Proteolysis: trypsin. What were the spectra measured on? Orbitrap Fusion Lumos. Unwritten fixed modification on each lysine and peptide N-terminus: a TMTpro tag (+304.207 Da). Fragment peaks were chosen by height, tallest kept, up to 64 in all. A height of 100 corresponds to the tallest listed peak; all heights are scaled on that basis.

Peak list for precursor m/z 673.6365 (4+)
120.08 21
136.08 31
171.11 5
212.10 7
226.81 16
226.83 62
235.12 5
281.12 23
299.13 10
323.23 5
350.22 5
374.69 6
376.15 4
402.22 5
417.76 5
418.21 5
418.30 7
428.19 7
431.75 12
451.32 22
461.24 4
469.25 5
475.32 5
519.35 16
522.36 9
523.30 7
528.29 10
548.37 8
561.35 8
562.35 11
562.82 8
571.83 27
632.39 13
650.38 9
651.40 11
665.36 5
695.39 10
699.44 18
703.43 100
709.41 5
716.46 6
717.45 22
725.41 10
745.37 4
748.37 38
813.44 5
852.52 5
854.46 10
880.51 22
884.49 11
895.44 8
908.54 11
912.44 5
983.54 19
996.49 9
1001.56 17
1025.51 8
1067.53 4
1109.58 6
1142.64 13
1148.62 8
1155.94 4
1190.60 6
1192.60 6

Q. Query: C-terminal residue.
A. Lysine [K].

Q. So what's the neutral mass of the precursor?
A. Subtract 1.00728 from the m/z and multiply the result by 4: 2690.517 Da.

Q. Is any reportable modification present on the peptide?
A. No, none to report.

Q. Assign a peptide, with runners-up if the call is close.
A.
1. LTPTYLGESIAVPHGTVEAK 99%

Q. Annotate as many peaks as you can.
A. 451.32 y1; 522.36 y2; 651.40 y3; 908.54 y6; 523.30 y7++; 1142.64 y8; 571.83 y8++; 418.30 b1; 519.35 b2; 717.45 b4; 880.51 b5; 562.82 y8-H2O++; 699.44 b4-H2O; 852.52 a5; 136.08 immonium Y

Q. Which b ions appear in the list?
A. b1, b2, b4 and b5.

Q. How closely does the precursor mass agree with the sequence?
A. Expected m/z 673.6358; deviation +1.1 ppm.

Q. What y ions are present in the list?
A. y1, y2, y3, y6, y7 and y8.